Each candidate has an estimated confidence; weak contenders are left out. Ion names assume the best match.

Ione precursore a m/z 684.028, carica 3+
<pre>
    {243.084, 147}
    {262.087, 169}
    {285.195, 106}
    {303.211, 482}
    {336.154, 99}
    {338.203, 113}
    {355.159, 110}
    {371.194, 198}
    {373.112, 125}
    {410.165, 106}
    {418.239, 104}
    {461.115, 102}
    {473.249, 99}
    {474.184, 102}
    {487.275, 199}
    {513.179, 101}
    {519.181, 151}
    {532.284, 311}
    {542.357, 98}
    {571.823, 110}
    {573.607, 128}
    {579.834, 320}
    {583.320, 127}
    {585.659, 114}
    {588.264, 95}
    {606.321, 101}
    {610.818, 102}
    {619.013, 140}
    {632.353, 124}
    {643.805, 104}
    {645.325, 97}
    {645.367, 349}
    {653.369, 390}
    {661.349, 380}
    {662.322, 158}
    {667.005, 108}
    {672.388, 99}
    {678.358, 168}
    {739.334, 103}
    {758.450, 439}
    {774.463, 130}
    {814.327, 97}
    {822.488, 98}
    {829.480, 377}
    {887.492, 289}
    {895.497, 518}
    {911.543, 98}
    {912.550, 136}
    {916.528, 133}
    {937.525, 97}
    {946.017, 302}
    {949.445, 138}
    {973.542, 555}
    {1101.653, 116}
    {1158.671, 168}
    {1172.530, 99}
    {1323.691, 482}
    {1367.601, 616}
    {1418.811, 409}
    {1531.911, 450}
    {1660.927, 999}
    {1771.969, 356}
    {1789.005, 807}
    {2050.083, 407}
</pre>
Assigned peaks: y2 = 303.211, y3 = 418.239, y4 = 532.284, y5 = 645.367, y6 = 758.450, y7 = 829.480, y8 = 916.528, y9 = 973.542, y9²⁺ = 487.275, y10 = 1101.653, y11 = 1158.671, y11²⁺ = 579.834, y12²⁺ = 653.369, y13 = 1418.811, y14 = 1531.911, y15 = 1660.927, y16 = 1789.005, b2 = 262.087, b4 = 519.181, b8 = 949.445, y16-NH3 = 1771.969, b3-NH3 = 373.112, precursor-NH3³⁺ = 678.358, precursor = 2050.083, int. QEL = 371.194
Suggested sequence: C[+57.0215]TQELLFGKGSALINDKR 99%
Chemical formula: C88H148N26O28S; Share of listed intensity explained: 57%; Backbone bonds with an ion: 15 of 17; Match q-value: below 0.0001; From protein: Aspartate aminotransferase (aspC, P00509); Residues: 77-94; Taxon: Escherichia coli; Measured neutral mass: 2049.062 Da

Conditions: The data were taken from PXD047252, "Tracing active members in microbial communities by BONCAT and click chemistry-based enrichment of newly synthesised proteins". Species listed for the study: Saccharomyces cerevisiae and Escherichia coli str. K-12 substr. W3110. Experimental condition: extract: newly synthesised protein eluate (amino acid-blocked streptavidin beads). Protein digestion was performed with trypsin. Spectrometer: Bruker Daltonics timsTOF series.